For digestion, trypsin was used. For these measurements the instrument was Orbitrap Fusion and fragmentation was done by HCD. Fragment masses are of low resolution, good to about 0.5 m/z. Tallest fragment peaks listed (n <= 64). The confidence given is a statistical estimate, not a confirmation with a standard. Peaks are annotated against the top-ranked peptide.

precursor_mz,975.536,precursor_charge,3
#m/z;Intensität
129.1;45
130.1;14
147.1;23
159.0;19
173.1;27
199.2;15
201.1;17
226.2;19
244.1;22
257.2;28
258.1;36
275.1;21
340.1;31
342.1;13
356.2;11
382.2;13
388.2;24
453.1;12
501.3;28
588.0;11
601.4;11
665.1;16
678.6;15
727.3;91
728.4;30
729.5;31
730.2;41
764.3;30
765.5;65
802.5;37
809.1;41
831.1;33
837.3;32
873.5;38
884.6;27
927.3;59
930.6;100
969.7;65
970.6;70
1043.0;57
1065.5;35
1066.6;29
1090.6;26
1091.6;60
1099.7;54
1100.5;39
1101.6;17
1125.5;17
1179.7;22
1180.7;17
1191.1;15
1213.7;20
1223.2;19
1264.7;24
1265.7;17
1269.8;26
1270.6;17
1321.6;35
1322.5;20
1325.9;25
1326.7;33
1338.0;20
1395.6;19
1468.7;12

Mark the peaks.
147.1 is y1 | 275.1 is y2 | 388.2 is y3 | 501.3 is y4 | 727.3 is y6 | 1065.5 is y9 | 1179.7 is y10 | 1395.6 is y12 | 802.5 is y14++ | 831.1 is y15++ | 665.1 is b6 | 764.3 is b7 | 1264.7 is b11 | 1321.6 is b12 | 730.2 is b13++ | 765.5 is b14++ | 809.1 is b15++ | 873.5 is b16++ | 930.6 is b17++ | 1043.0 is b19++ | 1099.7 is b20++ | 1325.9 is b24++ | 257.2 is y2-H2O | 1090.6 is b20-H2O++ | 129.1 is a1 | 969.7 is parent-H2O+++ | 159.0 is immonium W | 728.4 is y6 M+1 | 1066.6 is y9 M+1 | 1180.7 is y10 M+1 | 1265.7 is b11 M+1 | 1322.5 is b12 M+1

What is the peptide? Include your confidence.
RIPVQAVWAGWGHASENPKLPELLQK (prob. 99%)

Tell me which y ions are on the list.
y1, y2, y3, y4, y6, y9, y10, y12, y14 and y15.